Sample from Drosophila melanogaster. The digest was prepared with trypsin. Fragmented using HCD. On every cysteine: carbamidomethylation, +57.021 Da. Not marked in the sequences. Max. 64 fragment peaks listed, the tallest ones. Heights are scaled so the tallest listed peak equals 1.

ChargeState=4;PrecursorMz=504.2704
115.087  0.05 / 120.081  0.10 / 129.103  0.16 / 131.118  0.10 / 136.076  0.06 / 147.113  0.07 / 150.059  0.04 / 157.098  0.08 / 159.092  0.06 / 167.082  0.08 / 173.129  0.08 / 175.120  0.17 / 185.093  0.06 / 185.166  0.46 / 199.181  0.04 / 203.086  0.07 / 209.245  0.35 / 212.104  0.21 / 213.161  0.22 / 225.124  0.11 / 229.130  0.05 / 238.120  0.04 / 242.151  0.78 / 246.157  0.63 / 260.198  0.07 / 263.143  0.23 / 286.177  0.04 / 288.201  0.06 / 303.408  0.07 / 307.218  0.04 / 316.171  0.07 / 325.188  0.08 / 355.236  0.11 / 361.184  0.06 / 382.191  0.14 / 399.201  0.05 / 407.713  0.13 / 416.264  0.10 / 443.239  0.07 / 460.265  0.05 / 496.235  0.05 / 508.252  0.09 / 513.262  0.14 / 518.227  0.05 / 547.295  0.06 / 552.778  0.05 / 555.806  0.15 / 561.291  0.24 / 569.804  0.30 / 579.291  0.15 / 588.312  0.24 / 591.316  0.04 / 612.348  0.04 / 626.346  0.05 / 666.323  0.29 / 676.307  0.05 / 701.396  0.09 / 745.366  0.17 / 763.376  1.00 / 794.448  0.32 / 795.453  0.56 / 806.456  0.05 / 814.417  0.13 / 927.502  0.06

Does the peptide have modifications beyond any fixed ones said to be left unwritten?
No reportable modification.

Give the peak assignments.
m/z 175.12: y1
m/z 246.16: y2
m/z 361.18: y3
m/z 508.25: y4
m/z 579.29: y5
m/z 666.32: y6
m/z 763.38: y7
m/z 382.19: y7++
m/z 443.24: b5
m/z 814.42: b8
m/z 407.71: b8++
m/z 513.26: b10++
m/z 569.80: b11++
m/z 626.35: b12++
m/z 229.13: y2-NH3
m/z 745.37: y7-H2O
m/z 399.20: b8-NH3++
m/z 561.29: b11-NH3++
m/z 157.10: int PS-CO
m/z 167.08: int PS-H2O
m/z 185.09: int PS
m/z 212.10: int NP
m/z 325.19: int PNL
m/z 518.23: int PSAFD
m/z 120.08: imm(F)

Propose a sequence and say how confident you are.
RGAGTKENPNLIPSAFDAR
Confidence in the match: firm

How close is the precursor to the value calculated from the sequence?
The calculated m/z equals 504.2671; accordingly, the error equals +6.6 ppm.